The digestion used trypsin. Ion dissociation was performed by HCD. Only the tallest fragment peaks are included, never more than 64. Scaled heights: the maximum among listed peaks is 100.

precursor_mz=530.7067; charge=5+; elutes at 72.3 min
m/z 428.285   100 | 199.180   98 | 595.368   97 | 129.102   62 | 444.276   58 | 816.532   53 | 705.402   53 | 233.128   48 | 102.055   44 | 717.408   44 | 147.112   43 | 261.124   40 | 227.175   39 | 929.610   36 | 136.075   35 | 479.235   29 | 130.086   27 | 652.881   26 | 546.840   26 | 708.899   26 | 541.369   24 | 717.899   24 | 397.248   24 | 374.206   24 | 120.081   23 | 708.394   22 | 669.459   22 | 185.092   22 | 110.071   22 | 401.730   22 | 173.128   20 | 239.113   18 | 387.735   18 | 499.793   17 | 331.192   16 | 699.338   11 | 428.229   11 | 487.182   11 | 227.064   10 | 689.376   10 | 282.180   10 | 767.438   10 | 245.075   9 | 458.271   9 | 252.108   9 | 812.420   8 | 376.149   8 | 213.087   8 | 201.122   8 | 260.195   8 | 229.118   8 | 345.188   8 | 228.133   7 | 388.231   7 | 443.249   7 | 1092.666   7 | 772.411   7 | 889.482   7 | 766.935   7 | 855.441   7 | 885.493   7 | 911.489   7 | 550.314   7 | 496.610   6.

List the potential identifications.
LILNHNPLTTVEDPYLFKLPALK
Posterior probability: 0.99

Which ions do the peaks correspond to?
| m/z | ion |
|---|---|
| 102.055 | immonium E |
| 110.071 | immonium H |
| 120.081 | immonium F |
| 129.102 | y1-H2O |
| 130.086 | y1-NH3 |
| 136.075 | immonium Y |
| 147.112 | y1 |
| 173.128 | internal-TV-CO |
| 185.092 | internal-DP-CO |
| 199.180 | a2 |
| 201.122 | internal-TV |
| 213.087 | internal-DP |
| 227.064 | internal-ED-H2O |
| 227.175 | b2 |
| 228.133 | internal-LN |
| 229.118 | internal-VE |
| 233.128 | internal-PY-CO |
| 245.075 | internal-ED |
| 252.108 | internal-NH |
| 260.195 | y2 |
| 261.124 | internal-PY |
| 282.180 | internal-LPA |
| 374.206 | internal-PYL |
| 376.149 | internal-DPY |
| 397.248 | y10(3+) |
| 401.730 | b7(2+) |
| 428.285 | y4 |
| 458.271 | b8(2+) |
| 479.235 | internal-LNHN |
| 499.793 | b9-H2O(2+) |
| 541.369 | y5 |
| 546.840 | y9(2+) |
| 550.314 | b10-H2O(2+) |
| 595.368 | y10(2+) |
| 652.881 | y11(2+) |
| 669.459 | y6 |
| 705.402 | b6 |
| 708.394 | y12-H2O(2+) |
| 708.899 | y12-H2O(2+) M+1 |
| 717.408 | y12(2+) |
| 766.935 | y13(2+) |
| 767.438 | y13(2+) M+1 |
| 816.532 | y7 |
| 929.610 | y8 |
| 1092.666 | y9 |